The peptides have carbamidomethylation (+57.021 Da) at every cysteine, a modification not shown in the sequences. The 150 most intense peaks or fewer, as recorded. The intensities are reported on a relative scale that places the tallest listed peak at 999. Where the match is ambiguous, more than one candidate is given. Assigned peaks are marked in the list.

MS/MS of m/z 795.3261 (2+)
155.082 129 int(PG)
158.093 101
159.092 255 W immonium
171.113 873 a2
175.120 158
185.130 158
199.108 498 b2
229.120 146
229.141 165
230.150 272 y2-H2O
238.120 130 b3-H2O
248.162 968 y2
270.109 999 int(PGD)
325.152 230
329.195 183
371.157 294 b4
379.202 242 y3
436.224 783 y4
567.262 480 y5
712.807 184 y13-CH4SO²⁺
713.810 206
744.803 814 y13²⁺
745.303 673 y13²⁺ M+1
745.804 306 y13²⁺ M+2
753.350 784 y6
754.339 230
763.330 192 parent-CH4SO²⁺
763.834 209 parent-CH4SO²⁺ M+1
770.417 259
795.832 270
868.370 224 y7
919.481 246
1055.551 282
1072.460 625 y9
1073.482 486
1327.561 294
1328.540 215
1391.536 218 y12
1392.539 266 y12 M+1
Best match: TPGDM[+15.9949]GFDWMGMTK
Match probability: 99%
Elemental formula: C68H100N16O22S3 | Precursor error: +1.0 ppm | Explained intensity: 74% | Backbone bonds with an ion: 10 of 13 | Order not shown by the fragments: G3-D4, G6-F7, T13-K14

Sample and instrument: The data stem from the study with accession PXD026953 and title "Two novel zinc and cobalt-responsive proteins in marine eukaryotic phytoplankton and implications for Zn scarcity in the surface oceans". Cleaved with trypsin. The instrument was Q Exactive.